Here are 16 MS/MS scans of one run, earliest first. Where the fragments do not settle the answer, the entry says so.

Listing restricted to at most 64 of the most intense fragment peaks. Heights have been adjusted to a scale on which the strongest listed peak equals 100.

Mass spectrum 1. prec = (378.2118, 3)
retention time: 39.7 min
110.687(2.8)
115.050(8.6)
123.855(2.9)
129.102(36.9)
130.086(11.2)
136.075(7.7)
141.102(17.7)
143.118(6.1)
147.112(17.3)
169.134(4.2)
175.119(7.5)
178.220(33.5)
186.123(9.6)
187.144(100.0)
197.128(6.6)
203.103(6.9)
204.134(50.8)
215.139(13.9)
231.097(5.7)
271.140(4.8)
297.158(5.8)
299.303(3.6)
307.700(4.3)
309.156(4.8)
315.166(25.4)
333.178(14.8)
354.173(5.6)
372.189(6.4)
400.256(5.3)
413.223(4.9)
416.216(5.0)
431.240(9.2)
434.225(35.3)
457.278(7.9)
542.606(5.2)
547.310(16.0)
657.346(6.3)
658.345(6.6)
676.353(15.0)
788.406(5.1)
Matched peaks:
y1 +K	147.11
y2 +G	204.13
y3 +E	333.18
y4 +T	434.23
y5 +I	547.31
y6 +E	676.35
b2 +TL	215.14
b3 +K(+114.04)	457.28
y1-H2O	129.10
y1-NH3	130.09
y2-H2O	186.12
y3-H2O	315.17
y4-H2O	416.22
y6-H2O	658.35
b2-H2O	197.13
a2	187.14
int(TE-CO)	203.10
int(TE)	231.10
int(K(+114.04)E)	372.19
Candidates:
#1 TLK(+114.04)EITEGK (prob. 99%)
Bond coverage: 7 of 8
From protein: Uridine-cytidine kinase 2 (UCK2, Q9BZX2)

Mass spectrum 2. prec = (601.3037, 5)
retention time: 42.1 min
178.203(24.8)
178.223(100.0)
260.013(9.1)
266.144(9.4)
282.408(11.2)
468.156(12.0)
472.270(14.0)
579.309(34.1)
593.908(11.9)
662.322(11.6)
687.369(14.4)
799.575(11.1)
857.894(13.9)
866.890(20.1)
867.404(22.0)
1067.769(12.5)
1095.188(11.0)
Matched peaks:
y6	687.37
y9^2 +AGK	472.27
b9^2	579.31
b14^2	866.89
b14-H2O^2	857.89
Candidates:
#1 ANEQKKESK(+114.04)EEETSIDVAGKPNEVTK (prob. 20%)
#2 ANEQKK(+114.04)ESKEEETSIDVAGKPNEVTK (prob. 20%)
#3 ANEQK(+114.04)KESKEEETSIDVAGKPNEVTK (prob. 20%)
Positional isomers that this scan does not fully resolve.

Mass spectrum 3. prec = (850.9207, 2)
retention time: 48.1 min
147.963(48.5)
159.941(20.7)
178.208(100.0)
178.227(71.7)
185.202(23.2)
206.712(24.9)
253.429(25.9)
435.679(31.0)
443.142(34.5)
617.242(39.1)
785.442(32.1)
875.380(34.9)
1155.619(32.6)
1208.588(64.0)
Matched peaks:
y6	785.44
y10	1155.62
b6	617.24
Candidates:
#1 SAEEEAADLPTK(+114.04)PTK (prob. 40%)
#2 SAEEEAADLPTKPTK(+114.04) (prob. 20%)
Positional isomers that this scan does not fully resolve.

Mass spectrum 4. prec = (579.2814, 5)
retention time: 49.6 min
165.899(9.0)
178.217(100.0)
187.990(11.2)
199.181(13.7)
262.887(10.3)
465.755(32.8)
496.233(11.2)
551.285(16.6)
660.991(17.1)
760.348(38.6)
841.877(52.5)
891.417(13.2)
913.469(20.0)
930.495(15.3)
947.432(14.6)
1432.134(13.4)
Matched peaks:
y8	930.50
y8^2	465.76
y13^2	760.35
y14^2 +Y	841.88
y15^2 +V	891.42
b7	913.47
a2	199.18
Candidates:
#1 LLK(+114.04)EGEEPTVYSDEEEPKDESARK (prob. 60%)

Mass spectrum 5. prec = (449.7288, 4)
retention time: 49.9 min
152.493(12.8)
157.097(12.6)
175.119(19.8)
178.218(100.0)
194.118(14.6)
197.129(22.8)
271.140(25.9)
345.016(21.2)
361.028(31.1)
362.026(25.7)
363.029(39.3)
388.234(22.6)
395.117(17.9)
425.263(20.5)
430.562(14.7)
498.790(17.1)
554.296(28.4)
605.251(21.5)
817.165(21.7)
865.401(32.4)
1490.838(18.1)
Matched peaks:
y1 +R	175.12
y3 +HL	425.26
y4 +E	554.30
y7^2 +K(+114.04)SL	498.79
Candidates:
#1 EQGDLQEK(+114.04)SLEHLR (prob. 90%)
Bond coverage: 4 of 13
From protein: Pericentrin (PCNT, O95613)

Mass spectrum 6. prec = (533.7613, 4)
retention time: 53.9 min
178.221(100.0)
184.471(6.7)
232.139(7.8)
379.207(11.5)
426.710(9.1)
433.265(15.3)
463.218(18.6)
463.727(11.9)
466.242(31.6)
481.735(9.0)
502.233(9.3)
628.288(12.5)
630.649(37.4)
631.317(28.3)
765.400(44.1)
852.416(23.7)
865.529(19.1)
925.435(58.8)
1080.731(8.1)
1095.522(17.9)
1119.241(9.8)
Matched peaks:
y2 +GR	232.14
y3 +F	379.21
y4 +S	466.24
y6 +GK(+114.04)	765.40
y7 +C(+57.02)	925.44
y7^2	463.22
y9 +GI	1095.52
y10^2 +C(+57.02)	628.29
y16^3	630.65
Candidates:
#1 GGQGPRPNIC(+57.02)GIC(+57.02)GK(+114.04)SFGR (prob. 90%)
Bond coverage: 8 of 18
From protein: Zinc finger protein 768 (ZNF768, Q9H5H4)

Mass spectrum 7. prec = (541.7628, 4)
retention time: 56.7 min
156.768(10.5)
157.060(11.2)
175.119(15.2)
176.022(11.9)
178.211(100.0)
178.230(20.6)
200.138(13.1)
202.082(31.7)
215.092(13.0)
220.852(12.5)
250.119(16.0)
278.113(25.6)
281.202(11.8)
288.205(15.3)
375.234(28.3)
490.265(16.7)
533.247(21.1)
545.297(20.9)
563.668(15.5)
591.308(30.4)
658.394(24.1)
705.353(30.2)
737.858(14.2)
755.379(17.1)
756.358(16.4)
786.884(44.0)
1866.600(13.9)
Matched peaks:
y1 +R	175.12
y3 +LS	375.23
y4 +D	490.27
y5 +T	591.31
y6 +N	705.35
y12^2	786.88
b2 +SN	202.08
Candidates:
#1 SNYNLPMHK(+114.04)M(+15.99)INTDLSR (prob. 45%)
#2 SNYNLPM(+15.99)HK(+114.04)MINTDLSR (prob. 40%)
Positional isomers that this scan does not fully resolve.
From protein: Large ribosomal subunit protein uL4 (RPL4, P36578)

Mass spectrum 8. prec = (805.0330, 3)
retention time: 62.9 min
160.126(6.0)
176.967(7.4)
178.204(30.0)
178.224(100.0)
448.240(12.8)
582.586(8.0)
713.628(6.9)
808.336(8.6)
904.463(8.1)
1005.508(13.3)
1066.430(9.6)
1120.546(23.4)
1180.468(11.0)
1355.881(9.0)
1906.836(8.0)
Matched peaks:
y4	448.24
y9	904.46
y10 +T	1005.51
y11 +D	1120.55
b6	808.34
b8 +EE	1066.43
b9 +N	1180.47
Candidates:
#1 TK(+114.04)SDMMEENIDTSAQAVAETK (prob. 90%)
Bond coverage: 7 of 20
From protein: High mobility group nucleosome-binding domain-containing protein 5 (HMGN5, P82970)

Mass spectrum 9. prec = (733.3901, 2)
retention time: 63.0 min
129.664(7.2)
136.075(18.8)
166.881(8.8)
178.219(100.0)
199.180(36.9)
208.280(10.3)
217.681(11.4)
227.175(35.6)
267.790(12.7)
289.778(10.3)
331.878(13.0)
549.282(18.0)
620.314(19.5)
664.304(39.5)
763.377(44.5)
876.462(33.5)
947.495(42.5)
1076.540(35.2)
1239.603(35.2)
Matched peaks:
y3 +C(+57.02)K(+114.04)K	549.28
y4 +D	664.30
y5 +V	763.38
y6 +L	876.46
y7 +A	947.50
y8 +E	1076.54
y9 +Y	1239.60
b2 +LL	227.18
a2	199.18
immonium Y	136.08
Candidates:
#1 LLYEALVDC(+57.02)K(+114.04)K (prob. 75%)
#2 LLYEALVDC(+57.02)KK(+114.04) (prob. 25%)
Positional isomers that this scan does not fully resolve.
From protein: Eukaryotic translation initiation factor 3 subunit M (EIF3M, Q7L2H7)

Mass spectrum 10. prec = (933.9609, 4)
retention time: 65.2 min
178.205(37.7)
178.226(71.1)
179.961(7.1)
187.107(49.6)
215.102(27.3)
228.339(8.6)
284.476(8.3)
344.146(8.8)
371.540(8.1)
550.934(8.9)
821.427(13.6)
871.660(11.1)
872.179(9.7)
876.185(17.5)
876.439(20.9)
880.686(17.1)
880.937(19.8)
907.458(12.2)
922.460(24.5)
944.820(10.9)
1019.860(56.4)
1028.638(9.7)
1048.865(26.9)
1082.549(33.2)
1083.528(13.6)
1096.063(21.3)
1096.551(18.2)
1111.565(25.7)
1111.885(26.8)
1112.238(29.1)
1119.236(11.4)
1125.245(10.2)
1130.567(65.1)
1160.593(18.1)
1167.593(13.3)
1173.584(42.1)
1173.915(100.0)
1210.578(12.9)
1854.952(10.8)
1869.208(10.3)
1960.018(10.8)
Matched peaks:
y13^2	821.43
y15^2 +SD	922.46
y18^2 +FSI	1096.06
y19^2 +E	1160.59
y24^3	944.82
y26^3 +PQ	1019.86
y27^3 +S	1048.87
y28^3 +T	1082.55
y29^3 +S	1111.57
y30^3 +G	1130.57
y31^3 +E	1173.58
b2 +DV	215.10
b3 +E	344.15
a2	187.11
y31^3+i	1173.92
Candidates:
#1 DVEGSTSPQIGDKVEFSISDK(+114.04)QRPGQQVATC(+57.02)VR (prob. 90%)
Bond coverage: 11 of 32
From protein: Cold shock domain-containing protein E1 (CSDE1, O75534)

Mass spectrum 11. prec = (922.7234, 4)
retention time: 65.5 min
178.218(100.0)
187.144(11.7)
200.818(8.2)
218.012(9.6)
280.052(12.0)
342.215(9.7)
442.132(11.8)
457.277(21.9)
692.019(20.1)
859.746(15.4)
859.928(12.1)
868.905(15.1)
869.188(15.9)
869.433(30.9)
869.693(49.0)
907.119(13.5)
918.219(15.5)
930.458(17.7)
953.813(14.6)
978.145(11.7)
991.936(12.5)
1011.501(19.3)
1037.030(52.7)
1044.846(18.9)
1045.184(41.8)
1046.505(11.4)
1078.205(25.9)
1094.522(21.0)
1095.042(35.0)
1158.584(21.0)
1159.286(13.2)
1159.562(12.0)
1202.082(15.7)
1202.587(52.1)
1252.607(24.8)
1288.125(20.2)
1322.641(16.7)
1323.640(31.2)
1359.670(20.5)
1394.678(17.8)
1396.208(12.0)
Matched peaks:
y18^2	1037.03
y19^2 +D	1094.52
y20^2 +Q	1158.58
y21^2 +S	1202.08
y22^2 +T	1252.61
y23^2 +A	1288.13
y24^2 +A	1323.64
y26^2 +AA	1394.68
y27^3 +A	953.81
y30^3 +TTA	1044.85
y32^4 +K(+114.04)V	869.19
b3 +TIK(+114.04)	457.28
a2	187.14
precursor-H2O^4	918.22
y32^4+i	869.43
y30^3+i	1045.18
Candidates:
#1 TIK(+114.04)VTTAAAAAATSQDPEQHLTELREPAPGTNQR (prob. 90%)
Bond coverage: 12 of 33
From protein: COP9 signalosome complex subunit 7a (COPS7A, Q9UBW8)

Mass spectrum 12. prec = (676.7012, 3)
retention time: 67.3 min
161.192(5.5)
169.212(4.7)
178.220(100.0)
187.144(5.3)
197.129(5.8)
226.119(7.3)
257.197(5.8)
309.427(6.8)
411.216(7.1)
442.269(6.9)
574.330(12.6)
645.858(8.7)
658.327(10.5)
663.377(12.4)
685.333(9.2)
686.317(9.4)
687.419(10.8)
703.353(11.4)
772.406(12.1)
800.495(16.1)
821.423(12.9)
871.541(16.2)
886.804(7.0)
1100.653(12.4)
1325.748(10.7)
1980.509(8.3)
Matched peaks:
y4	574.33
y5 +L	687.42
y6 +L	800.50
y7 +A	871.54
y9 +TQ	1100.65
y11 +PQ	1325.75
y11^2	663.38
b6	703.35
b6-H2O	685.33
b6-NH3	686.32
int(LTNI)	442.27
Candidates:
#1 C(+57.02)TLTNIPQTQALLNK(+114.04)AK (prob. 90%)
Bond coverage: 6 of 16
From protein: Protein transport protein Sec24B (SEC24B, O95487)

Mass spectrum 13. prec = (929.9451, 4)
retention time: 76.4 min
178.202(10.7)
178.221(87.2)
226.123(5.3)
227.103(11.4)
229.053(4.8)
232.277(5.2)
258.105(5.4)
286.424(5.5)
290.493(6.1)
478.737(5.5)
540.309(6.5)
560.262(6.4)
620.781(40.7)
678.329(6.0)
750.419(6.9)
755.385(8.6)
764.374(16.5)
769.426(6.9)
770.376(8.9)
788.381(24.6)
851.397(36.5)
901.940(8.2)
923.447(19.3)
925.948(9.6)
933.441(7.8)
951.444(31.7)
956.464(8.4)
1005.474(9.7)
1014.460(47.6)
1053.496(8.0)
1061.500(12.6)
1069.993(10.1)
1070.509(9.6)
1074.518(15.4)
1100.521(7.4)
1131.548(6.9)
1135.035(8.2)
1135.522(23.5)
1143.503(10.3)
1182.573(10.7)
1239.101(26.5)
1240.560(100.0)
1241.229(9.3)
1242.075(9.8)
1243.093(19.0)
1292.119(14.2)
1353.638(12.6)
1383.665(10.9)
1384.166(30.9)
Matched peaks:
y7	851.40
y8 +Y	1014.46
y9 +E	1143.50
y10 +P	1240.56
y10^2	620.78
y11 +L	1353.64
y22^2	1383.67
b8	788.38
b9 +Y	951.44
b11 +PS	1135.52
b19^2	1061.50
b20^2 +K(+114.04)	1182.57
b21^2 +L	1239.10
b8-H2O	770.38
b9-H2O	933.44
a9	923.45
int(PE)	227.10
y22^2+i	1384.17
Candidates:
#1 KVDATDASYPSVNTC(+57.02)VHYLK(+114.04)LPEYSSEEIMR (prob. 90%)
Bond coverage: 9 of 30
From protein: E3 ubiquitin-protein ligase HECTD1 (HECTD1, Q9ULT8)

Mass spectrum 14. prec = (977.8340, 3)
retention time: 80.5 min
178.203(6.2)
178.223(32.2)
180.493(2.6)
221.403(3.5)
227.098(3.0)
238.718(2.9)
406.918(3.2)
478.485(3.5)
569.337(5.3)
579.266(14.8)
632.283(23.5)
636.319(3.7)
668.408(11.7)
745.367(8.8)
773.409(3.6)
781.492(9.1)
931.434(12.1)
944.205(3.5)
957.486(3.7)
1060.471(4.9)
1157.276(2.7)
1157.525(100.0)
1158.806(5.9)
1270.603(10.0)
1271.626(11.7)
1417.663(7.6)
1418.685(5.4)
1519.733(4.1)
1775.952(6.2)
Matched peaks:
y5	632.28
y6 +L	745.37
y8 +GE	931.43
y9 +E	1060.47
y10 +P	1157.53
y10^2	579.27
y11 +L	1270.60
y12 +F	1417.66
b4	569.34
b5 +V	668.41
b6 +I	781.49
Candidates:
#1 K(+114.04)NVLVIGTTGSQTTFLPEGELPEC(+57.02)AR (prob. 90%)
Bond coverage: 10 of 25
From protein: Protein DDI1 homolog 2 (DDI2, Q5TDH0)

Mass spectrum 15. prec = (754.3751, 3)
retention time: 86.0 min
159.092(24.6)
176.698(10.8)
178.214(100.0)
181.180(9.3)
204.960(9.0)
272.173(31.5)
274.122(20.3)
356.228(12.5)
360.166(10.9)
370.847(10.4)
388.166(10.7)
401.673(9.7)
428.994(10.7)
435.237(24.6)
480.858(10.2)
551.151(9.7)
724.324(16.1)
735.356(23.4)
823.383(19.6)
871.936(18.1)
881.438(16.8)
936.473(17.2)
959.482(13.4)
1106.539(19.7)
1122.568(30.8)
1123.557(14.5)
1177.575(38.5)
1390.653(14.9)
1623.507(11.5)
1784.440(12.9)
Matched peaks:
y2 +PR	272.17
y3 +Y	435.24
y5 +NW	735.36
y7 +EK(+114.04)	1106.54
y8 +A	1177.58
b4	388.17
y13-H2O^2	871.94
a4	360.17
immonium W	159.09
Candidates:
#1 GGSWIQEINVAEK(+114.04)NWYPR (prob. 90%)
Bond coverage: 6 of 17
From protein: DNA-dependent protein kinase catalytic subunit (PRKDC, P78527)

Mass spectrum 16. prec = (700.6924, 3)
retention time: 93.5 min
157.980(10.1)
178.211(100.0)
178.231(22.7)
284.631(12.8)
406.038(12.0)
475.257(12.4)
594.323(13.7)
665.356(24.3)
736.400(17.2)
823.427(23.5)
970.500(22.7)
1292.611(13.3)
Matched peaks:
y6	594.32
y7 +A	665.36
y8 +A	736.40
y9 +S	823.43
y10 +F	970.50
Candidates:
#1 (+42.01)-TSASTK(+114.04)VGEIFSAAGAAFTK (prob. 90%)
Bond coverage: 5 of 19
From protein: BPTF-associated chromatin complex component 1 (BACC1, Q8IXM2)

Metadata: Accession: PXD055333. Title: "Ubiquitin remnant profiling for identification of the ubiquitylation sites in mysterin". This one is from Homo sapiens. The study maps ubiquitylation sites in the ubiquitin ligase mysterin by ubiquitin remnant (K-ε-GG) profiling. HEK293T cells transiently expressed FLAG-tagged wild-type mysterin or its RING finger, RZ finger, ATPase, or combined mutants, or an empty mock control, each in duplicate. Experimental condition: strain: HEK293T; material: cells; extract: K-ε-GG ubiquitin remnant peptide enrichment. The proteins were cleaved with trypsin. Acquisition: HCD on Orbitrap Fusion Lumos.